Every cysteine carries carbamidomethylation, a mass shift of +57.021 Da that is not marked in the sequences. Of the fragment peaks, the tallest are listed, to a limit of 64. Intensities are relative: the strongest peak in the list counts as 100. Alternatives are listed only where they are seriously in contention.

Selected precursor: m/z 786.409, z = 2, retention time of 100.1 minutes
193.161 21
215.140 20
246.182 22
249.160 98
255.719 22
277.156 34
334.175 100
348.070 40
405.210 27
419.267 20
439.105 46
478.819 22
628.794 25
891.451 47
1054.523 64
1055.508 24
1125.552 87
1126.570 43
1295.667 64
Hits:
1. IYGIAYWSDKEVK, probability 99%
Calculated mass: 1570.8031 Da
Intensity explained: 62%
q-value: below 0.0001
Protein match: Threonine--tRNA ligase (thrS, O67583)
Protein positions: 218-230
Taxon: Aquifex aeolicus
Measured neutral mass: 1570.803 Da
Marked peaks:
193.161 21 ?
215.140 20 ?
246.182 22 y2
249.160 98 a2
255.719 22 ?
277.156 34 b2
334.175 100 b3
348.070 40 ?
405.210 27 ?
419.267 20 ?
439.105 46 ?
478.819 22 ?
628.794 25 ?
891.451 47 y7
1054.523 64 y8
1055.508 24 ?
1125.552 87 y9
1126.570 43 ?
1295.667 64 y11

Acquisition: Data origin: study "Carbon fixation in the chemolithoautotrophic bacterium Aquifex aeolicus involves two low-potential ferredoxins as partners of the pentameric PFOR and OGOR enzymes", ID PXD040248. Sample origin: Aquifex aeolicus. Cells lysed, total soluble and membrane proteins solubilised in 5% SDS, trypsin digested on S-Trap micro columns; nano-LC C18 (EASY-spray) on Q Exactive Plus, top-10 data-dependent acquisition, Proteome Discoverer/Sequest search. Protein digestion was performed with trypsin. Ion dissociation was performed by HCD.